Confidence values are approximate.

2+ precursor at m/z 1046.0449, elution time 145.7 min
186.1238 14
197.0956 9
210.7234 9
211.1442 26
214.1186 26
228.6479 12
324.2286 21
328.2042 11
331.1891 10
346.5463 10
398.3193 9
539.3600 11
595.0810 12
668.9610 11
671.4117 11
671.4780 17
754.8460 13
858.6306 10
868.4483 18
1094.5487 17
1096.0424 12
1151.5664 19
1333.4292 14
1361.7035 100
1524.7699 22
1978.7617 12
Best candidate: NEPLLYPLGPETGIGYTTR
Assignment confidence: 90%
Alternatives: none
Modified residues: none
Error: +3.3 ppm
Explained intensity: 43%
Protein match: Polysulfide reductase, subunit A, putative (CT0496, Q8KF36)
Residues: 609-627
Protein's organism: Chlorobaculum tepidum
Peak assignments: internal PLL (324.2286), y(8) (868.4483), y(10) (1094.5487), y(11) (1151.5664), y(13) (1361.7035), y(14) (1524.7699)

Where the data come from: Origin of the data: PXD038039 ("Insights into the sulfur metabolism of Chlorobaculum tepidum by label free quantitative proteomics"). Organism of origin: Chlorobaculum tepidum TLS. Proteolytic enzyme: trypsin. MS2 fragmentation method: HCD.